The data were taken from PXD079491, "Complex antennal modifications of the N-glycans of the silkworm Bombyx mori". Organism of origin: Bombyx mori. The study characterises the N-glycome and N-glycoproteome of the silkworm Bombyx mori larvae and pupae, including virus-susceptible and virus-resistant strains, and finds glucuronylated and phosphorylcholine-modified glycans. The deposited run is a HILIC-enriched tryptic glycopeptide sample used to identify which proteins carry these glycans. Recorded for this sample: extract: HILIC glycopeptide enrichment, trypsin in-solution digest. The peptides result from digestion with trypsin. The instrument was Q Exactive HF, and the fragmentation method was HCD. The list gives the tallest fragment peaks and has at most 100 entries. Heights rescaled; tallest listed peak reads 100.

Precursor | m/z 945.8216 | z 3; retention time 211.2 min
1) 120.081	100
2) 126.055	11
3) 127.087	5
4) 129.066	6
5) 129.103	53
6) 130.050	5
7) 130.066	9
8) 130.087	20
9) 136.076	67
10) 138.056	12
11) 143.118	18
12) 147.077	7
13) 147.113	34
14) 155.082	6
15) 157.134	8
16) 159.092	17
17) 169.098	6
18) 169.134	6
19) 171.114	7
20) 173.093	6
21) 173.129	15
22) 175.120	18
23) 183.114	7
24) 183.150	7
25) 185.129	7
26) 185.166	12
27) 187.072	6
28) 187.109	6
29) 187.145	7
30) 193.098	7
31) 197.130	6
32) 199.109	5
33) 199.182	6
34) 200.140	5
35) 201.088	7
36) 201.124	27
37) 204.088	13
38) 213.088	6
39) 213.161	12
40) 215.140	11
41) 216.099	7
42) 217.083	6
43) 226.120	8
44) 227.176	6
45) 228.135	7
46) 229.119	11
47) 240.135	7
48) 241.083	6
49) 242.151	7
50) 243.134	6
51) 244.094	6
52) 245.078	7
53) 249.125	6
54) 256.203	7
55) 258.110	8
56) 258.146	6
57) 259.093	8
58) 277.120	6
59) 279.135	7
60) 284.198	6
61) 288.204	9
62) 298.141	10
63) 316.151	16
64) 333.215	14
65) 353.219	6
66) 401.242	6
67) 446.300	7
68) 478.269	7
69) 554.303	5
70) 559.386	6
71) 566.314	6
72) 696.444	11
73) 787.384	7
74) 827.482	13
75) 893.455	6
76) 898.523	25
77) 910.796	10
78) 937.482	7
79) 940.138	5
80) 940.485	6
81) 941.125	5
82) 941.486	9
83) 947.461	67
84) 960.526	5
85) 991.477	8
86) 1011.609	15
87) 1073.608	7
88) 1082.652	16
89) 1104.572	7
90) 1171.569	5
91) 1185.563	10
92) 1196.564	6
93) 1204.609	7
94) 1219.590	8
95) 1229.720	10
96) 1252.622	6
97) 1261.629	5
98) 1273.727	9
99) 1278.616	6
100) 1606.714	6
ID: LSDIDKDGFLDEEEFALAMHLISVK (0.99)
Molecular formula: C127H199N29O42S
Theoretical neutral mass: 2834.4048 Da
Intensity explained: 40%
Backbone bonds with an ion: 16 of 24
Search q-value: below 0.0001
Stretches of unproven order: L1-S2, I4-D7, G8-F9, S23-V24
What each peak is: 147.113 [y1]; 333.215 [y3]; 446.300 [y4]; 559.386 [y5]; 696.444 [y6]; 827.482 [y7]; 898.523 [y8]; 1011.609 [y9]; 1082.652 [y10]; 1229.720 [y11]; 201.124 [b2]; 316.151 [b3]; 787.384 [b7]; 991.477 [b9]; 1104.572 [b10]; 1219.590 [b11]; 1606.714 [b14]; 129.103 [y1-H2O]; 130.087 [y1-NH3]; 215.140 [y4-NH3^2+]; 183.114 [b2-H2O]; 298.141 [b3-H2O]; 173.129 [a2]; 940.138 [p-NH3^3+]; 120.081 [immonium F]